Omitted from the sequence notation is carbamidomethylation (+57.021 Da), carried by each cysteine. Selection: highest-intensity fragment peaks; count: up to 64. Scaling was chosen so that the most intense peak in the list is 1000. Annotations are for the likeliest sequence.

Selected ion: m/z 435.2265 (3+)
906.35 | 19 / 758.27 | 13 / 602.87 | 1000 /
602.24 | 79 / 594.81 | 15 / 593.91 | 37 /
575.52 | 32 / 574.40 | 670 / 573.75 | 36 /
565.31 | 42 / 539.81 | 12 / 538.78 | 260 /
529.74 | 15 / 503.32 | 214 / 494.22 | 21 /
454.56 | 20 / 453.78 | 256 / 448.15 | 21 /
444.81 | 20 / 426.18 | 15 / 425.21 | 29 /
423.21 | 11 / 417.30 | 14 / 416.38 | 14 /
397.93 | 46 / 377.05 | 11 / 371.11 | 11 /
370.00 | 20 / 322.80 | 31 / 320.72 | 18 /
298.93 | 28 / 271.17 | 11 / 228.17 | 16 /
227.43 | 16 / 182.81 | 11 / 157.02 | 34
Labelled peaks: y8 2+ at 425.21, y9-H2O 2+ at 444.81, y4 at 448.15, y9 2+ at 453.78, y10-H2O 2+ at 494.22, y10 2+ at 503.32, y11 2+ at 538.78, y12 2+ at 574.40, y13-H2O 2+ at 593.91, y13 2+ at 602.87, y9 at 906.35
Possible peptides:
* VGAAVGTGKDTGDR [99%]
PTMs: none
Backbone bonds with an ion: 7 of 13
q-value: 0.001
Order not fixed by the main ion series: T7-D10, T11-R14

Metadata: Enzymatic digestion was performed using trypsin. Note that the data were acquired on LTQ Orbitrap with CID fragmentation. Low-resolution MS/MS; allow 0.5 m/z on fragment masses.